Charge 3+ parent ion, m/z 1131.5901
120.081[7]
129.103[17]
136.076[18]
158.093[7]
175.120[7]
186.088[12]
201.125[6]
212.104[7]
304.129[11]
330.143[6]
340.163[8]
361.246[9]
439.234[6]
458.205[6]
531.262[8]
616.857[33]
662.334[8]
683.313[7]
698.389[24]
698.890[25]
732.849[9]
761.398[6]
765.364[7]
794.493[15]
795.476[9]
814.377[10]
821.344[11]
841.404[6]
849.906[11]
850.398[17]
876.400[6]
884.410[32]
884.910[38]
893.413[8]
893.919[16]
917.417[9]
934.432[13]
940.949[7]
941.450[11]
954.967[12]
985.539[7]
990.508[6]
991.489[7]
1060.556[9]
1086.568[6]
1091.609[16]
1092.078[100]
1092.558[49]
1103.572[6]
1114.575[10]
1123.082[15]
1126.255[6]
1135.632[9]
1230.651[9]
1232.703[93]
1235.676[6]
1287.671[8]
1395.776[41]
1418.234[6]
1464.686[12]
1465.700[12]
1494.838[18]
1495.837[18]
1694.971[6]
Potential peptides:
1. NAGSQTFDIGKDMVYASIVYPNQVSAFKLTK 99%
Mods: none | Chemical formula: C153H238N38O47S | Precursor mass error: +10.7 ppm | Protein match: S-layer protein (TIGR01564 family) (MMP0569, Q6LZQ5) | Species: Methanococcus maripaludis | Order not shown by the fragments: N1-A2, G3-S4, T6-D8, G10-M13, P21-K28, L29-K31
Fragment annotation: 120.081 imm(F); 129.103 y1-H2O; 136.076 imm(Y); 158.093 a2; 186.088 b2; 201.125 internal SI; 212.104 internal PN; 330.143 b4; 340.163 internal PNQ; 361.246 y3; 439.234 internal PNQV; 458.205 b5; 616.857 y11++; 683.313 b13++; 698.389 y12++; 698.890 y12++ isotope; 732.849 b14++; 814.377 b15++; 821.344 b8; 849.906 b16++; 884.410 b17-H2O++; 884.910 b17-H2O++ isotope; 893.413 b17++; 893.919 b17++ isotope; 934.432 b9; 940.949 b18-H2O++; 941.450 b18-NH3++; 1232.703 y11; 1395.776 y12; 1464.686 b14; 1465.700 b14 isotope; 1494.838 y13; 1495.837 y13 isotope; 1694.971 y15

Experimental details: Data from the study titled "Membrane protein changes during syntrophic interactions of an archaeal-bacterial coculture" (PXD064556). The study covers Nitratidesulfovibrio vulgaris str. Hildenborough and Methanococcus maripaludis S2. Sample details: material: whole cells; medium: CCMA medium, anaerobic, 37 °C; time: stationary phase. The sample was digested using trypsin. Instrument = Orbitrap Exploris 480; fragmentation = HCD.